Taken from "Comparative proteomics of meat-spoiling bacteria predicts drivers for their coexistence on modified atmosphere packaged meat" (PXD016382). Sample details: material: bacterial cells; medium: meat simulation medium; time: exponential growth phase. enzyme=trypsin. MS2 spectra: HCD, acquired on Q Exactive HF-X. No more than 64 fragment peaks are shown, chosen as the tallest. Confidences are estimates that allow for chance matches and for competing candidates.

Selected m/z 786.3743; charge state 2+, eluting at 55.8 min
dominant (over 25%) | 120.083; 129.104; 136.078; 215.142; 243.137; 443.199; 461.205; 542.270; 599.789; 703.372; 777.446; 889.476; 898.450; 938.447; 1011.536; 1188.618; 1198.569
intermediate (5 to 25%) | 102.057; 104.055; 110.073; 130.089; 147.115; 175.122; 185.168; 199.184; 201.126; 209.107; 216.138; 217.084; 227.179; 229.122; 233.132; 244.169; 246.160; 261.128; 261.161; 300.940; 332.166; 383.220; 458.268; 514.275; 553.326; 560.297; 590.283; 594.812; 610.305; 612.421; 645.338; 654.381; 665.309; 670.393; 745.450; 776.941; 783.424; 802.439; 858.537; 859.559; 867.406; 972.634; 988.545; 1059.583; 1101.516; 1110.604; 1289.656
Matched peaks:
147.115: y1 +K
261.161: y3 +GG
610.305: y5 +FW[+15.9949]
867.406: y7 +EQ
938.447: y8 +A
1101.516: y9 +Y
1198.569: y10 +P
599.789: y10(2+)
665.309: y11(2+) +M
243.137: b2 +LE
129.104: y1-H2O
130.089: y1-NH3
215.142: a2
332.166: internal-PYA
102.057: immonium E
104.055: immonium M
120.083: immonium F
136.078: immonium Y
Leading candidate: LEMPYAEQFW[+15.9949]GGK
Confidence in the match: more likely than not, 75%